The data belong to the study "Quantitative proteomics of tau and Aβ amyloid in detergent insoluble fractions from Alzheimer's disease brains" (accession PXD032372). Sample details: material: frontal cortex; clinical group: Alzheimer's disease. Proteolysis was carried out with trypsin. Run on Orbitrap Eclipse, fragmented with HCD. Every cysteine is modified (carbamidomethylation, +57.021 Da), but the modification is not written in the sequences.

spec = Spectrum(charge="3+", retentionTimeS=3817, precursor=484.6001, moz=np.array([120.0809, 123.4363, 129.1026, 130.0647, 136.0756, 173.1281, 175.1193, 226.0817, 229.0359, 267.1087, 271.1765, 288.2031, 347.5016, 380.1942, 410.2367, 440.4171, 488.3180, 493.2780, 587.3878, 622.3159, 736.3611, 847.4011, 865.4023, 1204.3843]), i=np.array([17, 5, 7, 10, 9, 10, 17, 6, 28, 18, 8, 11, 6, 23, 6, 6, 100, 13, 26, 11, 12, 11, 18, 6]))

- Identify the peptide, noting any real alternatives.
  EHLIENEVSILR
Confidence: 99%

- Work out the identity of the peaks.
  175.1193 is y1, 288.2031 is y2, 488.3180 is y4, 587.3878 is y5, 267.1087 is b2, 380.1942 is b3, 493.2780 is b4, 622.3159 is b5, 736.3611 is b6, 865.4023 is b7, 271.1765 is y2-NH3, 847.4011 is b7-H2O

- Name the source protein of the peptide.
  Serine/threonine-protein kinase DCLK2 (DCLK2, Q8N568), residues 434 to 445.

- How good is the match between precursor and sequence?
  The calculated m/z comes out at 484.5999, for an error of +0.3 ppm.

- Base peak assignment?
  The ion observed at m/z 488.3180 is y4. It represents the last 4 residues (SILR), charge 1+.

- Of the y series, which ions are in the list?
  y1, y2, y4 and y5.